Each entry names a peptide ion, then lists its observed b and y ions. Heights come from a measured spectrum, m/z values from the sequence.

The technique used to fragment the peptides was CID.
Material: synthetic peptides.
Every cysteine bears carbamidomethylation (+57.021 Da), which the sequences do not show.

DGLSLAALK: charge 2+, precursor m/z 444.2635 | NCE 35
147.113 <0.03> <y1>
173.056 <0.04> <b2>
258.181 <0.15> <y5++>
260.197 <0.05> <y2>
286.140 <0.35> <b3>
331.234 <0.08> <y3>
358.239 <0.07> <y7++>
373.172 <0.10> <b4>
386.750 <0.02> <y8++>
402.271 <0.13> <y4>
486.256 <0.03> <b5>
515.355 <0.18> <y5>
557.293 <0.03> <b6>
602.387 <1.00> <y6>
628.330 <0.03> <b7>
715.471 <0.06> <y7>
741.414 <0.07> <b8>

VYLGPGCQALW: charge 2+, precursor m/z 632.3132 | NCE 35
205.097 <0.29> <y1>
263.139 <0.29> <b2>
318.181 <0.12> <y2>
376.223 <0.40> <b3>
389.218 <0.05> <y3>
433.245 <0.10> <b4>
517.277 <0.20> <y4>
530.297 <0.22> <b5>
587.319 <0.07> <b6>
677.308 <0.03> <y5>
734.329 <0.02> <y6>
747.349 <0.17> <b7>
831.382 <0.23> <y7>
875.408 <0.09> <b8>
888.403 <1.00> <y8>
946.445 <0.20> <b9>
1001.487 <0.01> <y9>
1059.529 <0.97> <b10>

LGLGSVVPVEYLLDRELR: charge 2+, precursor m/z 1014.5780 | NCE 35
288.203 <0.08> <y2>
341.218 <0.02> <b4>
417.246 <0.35> <y3>
428.250 <0.02> <b5>
527.319 <0.03> <b6>
573.347 <1.00> <y4>
603.828 <0.02> <y9++>
626.387 <0.07> <b7>
653.362 <0.02> <y10++>
688.374 <0.05> <y5>
701.888 <0.15> <y11++>
723.440 <0.02> <b8>
751.422 <0.18> <y12++>
801.458 <0.11> <y6>
806.459 <0.03> <b15++>
822.508 <0.03> <b9>
844.473 <0.11> <y14++>
870.980 <0.02> <b16++>
872.983 <0.14> <y15++>
914.542 <0.03> <y7>
927.522 <0.01> <b17++>
929.525 <0.26> <y16++>
951.551 <0.12> <b10>
958.036 <0.12> <y17++>
1077.605 <0.28> <y8>
1114.614 <0.03> <b11>
1206.648 <0.02> <y9>
1227.698 <0.01> <b12>
1340.782 <0.03> <b13>
1402.769 <0.22> <y11>
1455.809 <0.30> <b14>
1501.837 <0.03> <y12>
1611.911 <0.03> <b15>
1740.953 <0.32> <b16>
1854.037 <0.13> <b17>

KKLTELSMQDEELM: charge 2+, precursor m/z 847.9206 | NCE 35
263.142 <0.01> <y2>
370.281 <0.01> <b3>
471.329 <0.02> <b4>
521.228 <0.02> <y4>
587.810 <0.05> <b10++>
600.372 <0.06> <b5>
636.255 <0.03> <y5>
652.332 <0.07> <b11++>
713.456 <0.23> <b6>
716.853 <0.40> <b12++>
764.313 <0.25> <y6>
773.395 <1.00> <b13++>
783.873 <0.07> <y13++>
800.488 <0.08> <b7>
895.354 <0.03> <y7>
931.528 <0.08> <b8>
982.386 <0.05> <y8>
1059.587 <0.08> <b9>
1095.470 <0.03> <y9>
1174.614 <0.14> <b10>
1303.656 <0.06> <b11>
1325.560 <0.02> <y11>
1432.699 <0.07> <b12>
1438.644 <0.01> <y12>
1566.739 <0.02> <y13>

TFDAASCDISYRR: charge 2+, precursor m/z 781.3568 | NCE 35
249.123 <0.01> <b2>
364.150 <0.04> <b3>
435.187 <0.02> <b4>
506.225 <0.03> <b5>
528.748 <0.04> <y8++>
564.267 <0.09> <y9++>
581.315 <0.03> <y4>
593.257 <0.02> <b6>
599.785 <1.00> <y10++>
657.299 <0.06> <y11++>
694.399 <0.34> <y5>
753.287 <0.02> <b7>
809.426 <0.02> <y6>
868.314 <0.08> <b8>
1056.489 <0.02> <y8>
1387.595 <0.05> <b12>

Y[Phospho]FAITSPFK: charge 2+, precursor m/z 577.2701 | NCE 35
294.181 <0.04> <y2>
391.105 <0.89> <b2>
455.755 <0.01> <y8++>
462.142 <1.00> <b3>
478.266 <0.34> <y4>
676.274 <0.14> <b5>
692.398 <0.57> <y6>
763.306 <0.74> <b6>
910.503 <0.01> <y8>
1007.427 <0.03> <b8>

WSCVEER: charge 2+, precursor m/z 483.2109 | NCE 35
175.119 <0.14> <y1>
274.119 <0.26> <b2>
304.162 <0.43> <y2>
346.655 <0.11> <y5++>
433.204 <0.39> <y3>
434.149 <0.12> <b3>
532.273 <0.36> <y4>
533.218 <0.10> <b4>
662.260 <0.08> <b5>
692.303 <1.00> <y5>
779.335 <0.34> <y6>
791.303 <0.02> <b6>

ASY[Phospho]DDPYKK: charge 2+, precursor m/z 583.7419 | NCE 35
275.208 <0.05> <y2>
402.106 <0.05> <b3>
438.271 <0.03> <y3>
504.707 <0.39> <y7++>
517.133 <0.30> <b4>
535.324 <1.00> <y4>
548.223 <0.42> <y8++>
632.160 <0.68> <b5>
650.351 <0.21> <y5>
765.378 <0.14> <y6>
892.276 <0.11> <b7>
1008.407 <0.15> <y7>
1020.371 <0.12> <b8>
1095.439 <0.01> <y8>

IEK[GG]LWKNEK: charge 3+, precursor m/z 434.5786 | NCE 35
147.113 <0.02> <y1>
243.134 <0.10> <b2>
259.650 <0.01> <y4++>
352.690 <0.04> <y5++>
390.198 <0.05> <y3>
392.721 <0.01> <b5++>
409.232 <0.09> <y6++>
485.272 <0.02> <b3>
513.790 <0.02> <b7++>
518.293 <0.03> <y4>
530.301 <0.88> <y7++>
578.311 <0.04> <b8++>
594.822 <1.00> <y8++>
598.356 <0.02> <b4>
704.373 <0.02> <y5>
784.435 <0.01> <b5>